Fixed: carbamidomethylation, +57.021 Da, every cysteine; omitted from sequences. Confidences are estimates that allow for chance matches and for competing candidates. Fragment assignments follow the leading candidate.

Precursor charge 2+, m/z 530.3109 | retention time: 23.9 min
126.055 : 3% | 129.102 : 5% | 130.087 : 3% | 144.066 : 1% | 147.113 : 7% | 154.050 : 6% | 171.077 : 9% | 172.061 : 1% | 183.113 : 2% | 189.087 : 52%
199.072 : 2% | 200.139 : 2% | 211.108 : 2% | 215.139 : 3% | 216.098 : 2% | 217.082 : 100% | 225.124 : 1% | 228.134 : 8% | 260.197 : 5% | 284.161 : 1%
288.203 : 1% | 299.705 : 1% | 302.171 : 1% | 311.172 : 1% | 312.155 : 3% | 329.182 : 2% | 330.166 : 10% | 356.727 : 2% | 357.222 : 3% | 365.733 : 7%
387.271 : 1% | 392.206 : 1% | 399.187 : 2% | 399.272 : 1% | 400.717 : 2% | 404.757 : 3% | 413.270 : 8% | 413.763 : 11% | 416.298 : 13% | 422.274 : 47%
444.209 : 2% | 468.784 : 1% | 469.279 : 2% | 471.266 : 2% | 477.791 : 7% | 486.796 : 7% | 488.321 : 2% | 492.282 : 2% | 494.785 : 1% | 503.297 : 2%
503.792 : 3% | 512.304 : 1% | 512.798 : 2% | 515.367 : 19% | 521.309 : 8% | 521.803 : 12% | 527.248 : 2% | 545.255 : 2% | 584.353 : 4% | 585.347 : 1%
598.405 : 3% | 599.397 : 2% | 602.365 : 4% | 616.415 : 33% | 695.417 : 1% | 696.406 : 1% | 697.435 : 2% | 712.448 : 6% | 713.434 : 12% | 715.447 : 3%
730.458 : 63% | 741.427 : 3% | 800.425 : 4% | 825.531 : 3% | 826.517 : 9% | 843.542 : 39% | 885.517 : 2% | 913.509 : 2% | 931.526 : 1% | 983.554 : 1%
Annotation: 147.113 y1, 260.197 y2, 416.298 y3, 515.367 y4, 616.415 y5, 730.458 y6, 365.733 y6++, 843.542 y7, 422.274 y7++, 486.796 y8++, 217.082 b2, 330.166 b3, 444.209 b4, 545.255 b5, 800.425 b7, 400.717 b7++, 913.509 b8, 129.102 y1-H2O, 130.087 y1-NH3, 399.272 y3-NH3, 598.405 y5-H2O, 299.705 y5-H2O++, 712.448 y6-H2O, 713.434 y6-NH3, 356.727 y6-H2O++, 357.222 y6-NH3++, 825.531 y7-H2O, 826.517 y7-NH3, 413.270 y7-H2O++, 413.763 y7-NH3++, 477.791 y8-H2O++, 199.072 b2-H2O, 312.155 b3-H2O, 527.248 b5-H2O, 392.206 b7-NH3++, 189.087 a2, 302.171 a3, 885.517 a8, 521.309 prec-H2O++, 521.803 prec-NH3++, 200.139 internal LN-CO, 216.098 internal NT, 228.134 internal LN, 311.172 internal LNT-H2O, 329.182 internal LNT, 471.266 internal NTVR
Proposed peptide: SELNTVRLK
Confidence: 0.99
Modifications: none
Molecular formula: C45H82N14O15
Mass error: -1.1 ppm
Explained intensity: 88%
Bond coverage: 8 of 8

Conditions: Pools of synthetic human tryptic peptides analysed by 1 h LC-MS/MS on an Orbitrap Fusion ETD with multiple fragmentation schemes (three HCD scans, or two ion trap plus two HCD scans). Recorded for this sample: run type: standard. Tandem mass spectra were obtained by HCD. Material: synthetic peptides.